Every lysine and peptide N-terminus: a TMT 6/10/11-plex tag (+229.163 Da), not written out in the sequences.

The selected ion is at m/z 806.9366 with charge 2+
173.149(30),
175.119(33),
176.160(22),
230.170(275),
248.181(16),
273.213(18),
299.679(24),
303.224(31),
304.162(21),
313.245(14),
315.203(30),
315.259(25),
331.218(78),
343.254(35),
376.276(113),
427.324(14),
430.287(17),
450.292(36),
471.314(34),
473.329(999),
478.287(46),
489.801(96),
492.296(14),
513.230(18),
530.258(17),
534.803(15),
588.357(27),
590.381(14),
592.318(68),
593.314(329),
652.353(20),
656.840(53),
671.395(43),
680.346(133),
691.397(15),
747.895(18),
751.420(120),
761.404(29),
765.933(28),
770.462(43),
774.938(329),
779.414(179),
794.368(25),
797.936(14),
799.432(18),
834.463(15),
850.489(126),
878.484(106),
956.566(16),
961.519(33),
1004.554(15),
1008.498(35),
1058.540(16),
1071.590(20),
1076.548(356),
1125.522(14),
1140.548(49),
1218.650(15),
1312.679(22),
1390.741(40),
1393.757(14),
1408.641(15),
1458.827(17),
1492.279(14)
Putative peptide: TFDSVVM[Oxidation]DPK, 99%
PTMs: oxidation on M7
Calculated monoisotopic mass: 1611.8584 Da
Mass error: +0.2 ppm
Intensity explained: 79%
Backbone bonds with an ion: 9 of 9
Assignments:
173.149(30) unassigned,
175.119(33) unassigned,
176.160(22) unassigned,
230.170(275) intact tag,
248.181(16) unassigned,
273.213(18) unassigned,
299.679(24) unassigned,
303.224(31) a1,
304.162(21) unassigned,
313.245(14) unassigned,
315.203(30) unassigned,
315.259(25) unassigned,
331.218(78) b1,
343.254(35) unassigned,
376.276(113) y1,
427.324(14) unassigned,
430.287(17) unassigned,
450.292(36) a2,
471.314(34) unassigned,
473.329(999) y2,
478.287(46) b2,
489.801(96) unassigned,
492.296(14) unassigned,
513.230(18) unassigned,
530.258(17) unassigned,
534.803(15) unassigned,
588.357(27) y3,
590.381(14) unassigned,
592.318(68) unassigned,
593.314(329) b3,
652.353(20) a4,
656.840(53) unassigned,
671.395(43) y4-CH4SO,
680.346(133) b4,
691.397(15) unassigned,
747.895(18) unassigned,
751.420(120) a5,
761.404(29) b5-H2O,
765.933(28) unassigned,
770.462(43) y5-CH4SO,
774.938(329) precursor-CH4SO^2+,
779.414(179) b5,
794.368(25) unassigned,
797.936(14) precursor-H2O^2+,
799.432(18) unassigned,
834.463(15) y5,
850.489(126) a6,
878.484(106) b6,
956.566(16) y7-CH4SO,
961.519(33) b7-CH4SO,
1004.554(15) unassigned,
1008.498(35) unassigned,
1058.540(16) unassigned,
1071.590(20) y8-CH4SO,
1076.548(356) b8-CH4SO,
1125.522(14) unassigned,
1140.548(49) b8,
1218.650(15) unassigned,
1312.679(22) unassigned,
1390.741(40) unassigned,
1393.757(14) unassigned,
1408.641(15) unassigned,
1458.827(17) unassigned,
1492.279(14) unassigned

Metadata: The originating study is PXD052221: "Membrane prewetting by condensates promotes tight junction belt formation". Organism of origin: Canis lupus familiaris. Recorded for this sample: strain: MDCK-II. The proteins had been digested by trypsin. Data acquired on Orbitrap Fusion Lumos.